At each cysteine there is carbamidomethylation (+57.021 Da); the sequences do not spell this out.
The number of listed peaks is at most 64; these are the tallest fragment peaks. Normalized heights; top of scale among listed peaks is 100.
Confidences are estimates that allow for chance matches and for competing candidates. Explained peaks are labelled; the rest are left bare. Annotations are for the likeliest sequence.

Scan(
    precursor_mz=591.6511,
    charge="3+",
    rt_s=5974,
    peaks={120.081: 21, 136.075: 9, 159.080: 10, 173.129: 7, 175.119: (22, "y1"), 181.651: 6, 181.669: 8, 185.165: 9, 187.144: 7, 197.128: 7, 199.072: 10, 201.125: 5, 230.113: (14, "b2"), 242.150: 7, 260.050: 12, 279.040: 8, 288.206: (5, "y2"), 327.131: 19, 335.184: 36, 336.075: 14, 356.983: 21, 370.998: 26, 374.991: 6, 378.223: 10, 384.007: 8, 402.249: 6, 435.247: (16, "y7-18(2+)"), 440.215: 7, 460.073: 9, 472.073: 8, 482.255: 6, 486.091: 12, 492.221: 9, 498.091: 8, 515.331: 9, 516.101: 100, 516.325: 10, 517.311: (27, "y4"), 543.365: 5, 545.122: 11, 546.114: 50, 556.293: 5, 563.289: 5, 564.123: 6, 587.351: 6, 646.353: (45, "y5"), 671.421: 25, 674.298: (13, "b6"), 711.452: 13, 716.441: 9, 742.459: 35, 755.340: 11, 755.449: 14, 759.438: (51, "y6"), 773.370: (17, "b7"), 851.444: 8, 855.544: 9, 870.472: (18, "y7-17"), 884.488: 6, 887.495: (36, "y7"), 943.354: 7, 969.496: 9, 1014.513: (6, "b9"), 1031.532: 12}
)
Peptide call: TQTLDDVIQLETQLR
Probability: 99%
Formula: C75H129N21O28
Calculated monoisotopic mass: 1771.9316 Da
Precursor mass error: -0.1 ppm
Share of listed intensity explained: 28%
Bond coverage: 9 of 14
Protein: Chromosome partition protein Smc (smc, P9WGF3)
Species: Mycobacterium tuberculosis

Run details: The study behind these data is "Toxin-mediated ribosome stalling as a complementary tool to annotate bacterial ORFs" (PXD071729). The material is from Mycobacterium tuberculosis H37Rv. The study uses induction of the ribosome-stalling toxin VapC4 in Mycobacterium tuberculosis to find newly synthesized proteins and help annotate open reading frames. A vapC4 expression plasmid was induced (or not) with anhydrotetracycline in a parental strain and a vapBC4 deletion strain, and nascent proteins were labelled and enriched. Enzymatic digestion was performed using trypsin. Analysis was carried out on Orbitrap Eclipse.